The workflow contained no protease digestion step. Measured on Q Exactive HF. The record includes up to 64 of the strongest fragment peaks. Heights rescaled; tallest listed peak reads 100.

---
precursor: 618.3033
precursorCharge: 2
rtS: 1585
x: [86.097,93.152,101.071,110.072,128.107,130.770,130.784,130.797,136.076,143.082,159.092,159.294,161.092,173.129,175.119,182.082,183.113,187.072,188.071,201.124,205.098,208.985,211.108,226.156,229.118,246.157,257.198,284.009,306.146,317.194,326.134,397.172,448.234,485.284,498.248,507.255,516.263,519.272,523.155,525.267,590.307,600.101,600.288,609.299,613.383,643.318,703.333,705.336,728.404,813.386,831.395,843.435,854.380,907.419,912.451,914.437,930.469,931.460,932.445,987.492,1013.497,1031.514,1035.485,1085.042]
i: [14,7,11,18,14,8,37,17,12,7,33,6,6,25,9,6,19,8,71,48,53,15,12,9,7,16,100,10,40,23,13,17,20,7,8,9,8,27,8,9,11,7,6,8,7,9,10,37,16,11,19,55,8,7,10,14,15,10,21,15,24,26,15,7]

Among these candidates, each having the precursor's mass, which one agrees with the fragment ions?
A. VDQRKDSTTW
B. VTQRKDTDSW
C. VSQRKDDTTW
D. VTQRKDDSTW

The answer is D.

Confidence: confident
Fragment ions: 101.071 (imm. Q); 159.092 (imm. W); 173.129 (a2); 183.113 (b2-18); 201.124 (b2); 205.098 (y1); 306.146 (y2); 485.284 (b4); 507.255 (b9-18^2); 516.263 (b9^2); 609.299 (p-18^2); 613.383 (b5); 728.404 (b6); 843.435 (b7); 907.419 (y7); 912.451 (b8-18); 930.469 (b8); 1013.497 (b9-18); 1031.514 (b9); 1035.485 (y8)